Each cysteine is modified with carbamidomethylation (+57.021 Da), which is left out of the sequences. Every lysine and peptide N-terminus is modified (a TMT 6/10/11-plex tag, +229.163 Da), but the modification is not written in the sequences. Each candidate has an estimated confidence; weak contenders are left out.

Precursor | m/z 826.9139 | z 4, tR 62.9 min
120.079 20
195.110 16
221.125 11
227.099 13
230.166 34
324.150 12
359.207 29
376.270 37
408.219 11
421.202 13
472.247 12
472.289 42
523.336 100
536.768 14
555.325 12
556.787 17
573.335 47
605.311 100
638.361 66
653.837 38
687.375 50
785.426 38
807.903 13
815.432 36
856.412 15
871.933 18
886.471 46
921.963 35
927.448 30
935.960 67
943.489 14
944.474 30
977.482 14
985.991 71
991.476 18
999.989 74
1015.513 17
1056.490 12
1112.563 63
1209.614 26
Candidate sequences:
#1 ELTNQQEASVERQQQPPPETFDFK, 0.99
Error: -15.5 ppm
Source protein: Dynactin subunit 1 (Dctn1, O08788)
Location: 533-556
Protein's organism: Mus musculus
Neutral mass: 3303.626 Da
Ion assignments: 120.079 -> immonium F | 195.110 -> PP internal | 227.099 -> PE internal | 230.166 -> cleaved tag | 324.150 -> PPE internal | 359.207 -> b1 | 376.270 -> y1 | 421.202 -> PPPE internal | 472.289 -> b2 | 523.336 -> y2 | 555.325 -> b3-H2O | 556.787 -> y7++ | 573.335 -> b3 | 605.311 -> y8++ | 638.361 -> y3 | 653.837 -> y9++ | 687.375 -> b4 | 785.426 -> y4 | 807.903 -> b12++ | 815.432 -> b5 | 871.933 -> b13++ | 886.471 -> y5 | 927.448 -> b14-NH3++ | 935.960 -> b14++ | 943.489 -> b6 | 991.476 -> b15-NH3++ | 999.989 -> b15++ | 1015.513 -> y6 | 1112.563 -> y7 | 1209.614 -> y8

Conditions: The sample under study is from Mus musculus. Sample conditions: run type: fraction series; material: striatum; mixed conditions: vehicle + L-dopa and sitagliptin + L-dopa; fraction: fraction 07. The digesting enzyme was trypsin. Fragmentation was carried out by HCD, with Orbitrap Exploris 240 as the instrument.